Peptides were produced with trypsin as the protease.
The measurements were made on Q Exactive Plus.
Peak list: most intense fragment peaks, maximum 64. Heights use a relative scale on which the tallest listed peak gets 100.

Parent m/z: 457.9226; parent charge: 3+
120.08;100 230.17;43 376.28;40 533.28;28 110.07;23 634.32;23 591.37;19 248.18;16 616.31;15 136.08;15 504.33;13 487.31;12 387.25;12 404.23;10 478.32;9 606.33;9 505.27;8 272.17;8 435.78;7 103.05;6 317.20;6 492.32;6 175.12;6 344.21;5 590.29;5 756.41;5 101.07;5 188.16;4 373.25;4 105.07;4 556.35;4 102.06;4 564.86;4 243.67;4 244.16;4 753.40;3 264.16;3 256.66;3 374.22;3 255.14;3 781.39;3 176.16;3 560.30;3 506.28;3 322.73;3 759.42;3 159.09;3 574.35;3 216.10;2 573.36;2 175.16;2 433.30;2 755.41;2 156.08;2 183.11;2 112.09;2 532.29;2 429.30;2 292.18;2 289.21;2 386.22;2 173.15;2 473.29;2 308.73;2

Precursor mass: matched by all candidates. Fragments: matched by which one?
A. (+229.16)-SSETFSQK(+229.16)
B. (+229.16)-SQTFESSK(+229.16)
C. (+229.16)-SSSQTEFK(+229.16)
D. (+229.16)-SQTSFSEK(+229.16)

A.

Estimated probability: 99%
Matched peaks: y1 376.28 | y2 504.33 | y3 591.37 | b1 317.20 | b2 404.23 | b3 533.28 | b4 634.32 | b5 781.39 | y2-NH3 487.31 | y2-NH3^2 244.16 | y3-H2O 573.36 | y3-NH3 574.35 | b2-H2O 386.22 | b4-H2O 616.31 | a1 289.21 | a4 606.33 | a5 753.40 | internal-SQ 216.10 | immonium Q 101.07 | immonium E 102.06 | immonium F 120.08 | whole tag 230.17